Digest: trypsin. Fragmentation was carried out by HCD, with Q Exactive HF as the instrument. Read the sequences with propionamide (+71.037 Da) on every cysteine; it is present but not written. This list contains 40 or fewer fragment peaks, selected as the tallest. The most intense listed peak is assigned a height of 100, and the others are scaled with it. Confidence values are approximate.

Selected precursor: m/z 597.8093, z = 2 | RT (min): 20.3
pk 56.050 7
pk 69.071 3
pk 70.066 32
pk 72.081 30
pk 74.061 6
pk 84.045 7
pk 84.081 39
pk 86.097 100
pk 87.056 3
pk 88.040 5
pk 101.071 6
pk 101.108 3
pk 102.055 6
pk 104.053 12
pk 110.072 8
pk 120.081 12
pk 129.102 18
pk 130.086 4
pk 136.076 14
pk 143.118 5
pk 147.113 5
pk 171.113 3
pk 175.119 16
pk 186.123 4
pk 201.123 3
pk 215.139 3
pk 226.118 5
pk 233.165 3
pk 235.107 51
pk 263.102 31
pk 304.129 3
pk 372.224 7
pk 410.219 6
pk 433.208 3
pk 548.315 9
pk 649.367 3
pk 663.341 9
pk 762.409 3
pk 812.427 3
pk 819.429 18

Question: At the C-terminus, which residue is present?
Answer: Arginine (R)

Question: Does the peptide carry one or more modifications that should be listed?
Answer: No modifications to list.

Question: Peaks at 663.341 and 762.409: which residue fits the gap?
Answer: Subtraction gives 99.068, which matches the residue mass of valine (V) (99.068).

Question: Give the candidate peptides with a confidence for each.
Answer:
#1 DFIGVDSTGKR 0.99

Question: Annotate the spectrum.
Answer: 72.081 = immonium V, 74.061 = immonium T, 84.081 = immonium K-NH3, 86.097 = immonium L/I, 88.040 = a1, 101.108 = immonium K, 120.081 = immonium F, 143.118 = internal IG-CO, 171.113 = internal IG, 175.119 = y1, 186.123 = internal GK, 235.107 = a2, 263.102 = b2, 410.219 = y8^2+, 433.208 = b4, 548.315 = y5, 663.341 = y6, 762.409 = y7, 819.429 = y8

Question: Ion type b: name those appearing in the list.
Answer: b2 and b4.